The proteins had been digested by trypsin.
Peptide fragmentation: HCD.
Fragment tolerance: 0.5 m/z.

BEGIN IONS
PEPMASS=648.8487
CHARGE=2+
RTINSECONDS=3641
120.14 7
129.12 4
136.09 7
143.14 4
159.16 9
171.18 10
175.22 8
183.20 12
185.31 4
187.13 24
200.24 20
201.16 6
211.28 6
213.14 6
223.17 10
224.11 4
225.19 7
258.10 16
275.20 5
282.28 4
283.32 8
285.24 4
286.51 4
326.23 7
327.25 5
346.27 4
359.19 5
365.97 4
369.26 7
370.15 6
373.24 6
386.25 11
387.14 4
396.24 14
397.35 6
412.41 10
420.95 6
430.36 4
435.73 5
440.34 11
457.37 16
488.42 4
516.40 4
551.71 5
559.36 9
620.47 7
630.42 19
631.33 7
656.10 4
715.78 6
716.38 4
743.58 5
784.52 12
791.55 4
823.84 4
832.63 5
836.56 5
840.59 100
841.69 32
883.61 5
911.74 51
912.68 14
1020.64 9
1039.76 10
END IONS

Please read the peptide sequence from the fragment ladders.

The precursor ion at m/z 648.8487 carries charge 2+, so its neutral mass is 1295.683 Da.

y series (read from the C-terminus; start 19.018, water plus a proton):
y1 175.22: +156.20 = R
y3 359.19: +183.97 = tentatively A + L/I, or P + S, order unknown
y4 488.42: +129.23 = E
y5 559.36: +70.94 = A
y6 630.42: +71.06 = A
y7 743.58: +113.16 = L/I
y8 840.59: +97.01 = P
y9 911.74: +71.15 = A
y10 1039.76: +128.02 = K/Q
The whole peptide (MH+) lies 256.93 above the last y ion, matching tentatively A + W, or C(+57.02) + P, or E + K/Q, or R + T, order unknown

The b series is read from the N-terminus and starts from a proton (1.007):
b(n) 187.13: +186.12 = tentatively W, or A + D, or E + G, or S + V, order unknown
b(n) 258.10: +70.97 = A
b(n) 386.25: +128.15 = K/Q
b(n) 457.37: +71.12 = A

Together the steps give [186.12 Da]A(K/Q)APLAAE[183.97 Da]R, with each open stretch written as its mass. I and L are not distinguished.

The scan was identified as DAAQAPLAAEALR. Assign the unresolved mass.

186.12 = DA (calculated 186.064)
183.97 = AL (calculated 184.121)
Peptide mass: 1295.683 Da (calculated).

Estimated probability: 99%
Assignments: 175.22 is y1, 359.19 is y3, 488.42 is y4, 559.36 is y5, 630.42 is y6, 743.58 is y7, 840.59 is y8, 420.95 is y8^2, 911.74 is y9, 1039.76 is y10, 187.13 is b2, 258.10 is b3, 386.25 is b4, 457.37 is b5, 369.26 is b4-17, 440.34 is b5-17, 791.55 is b9-18, 159.16 is a2, 387.14 is b4 13C, 631.33 is y6 13C, 841.69 is y8 13C, 912.68 is y9 13C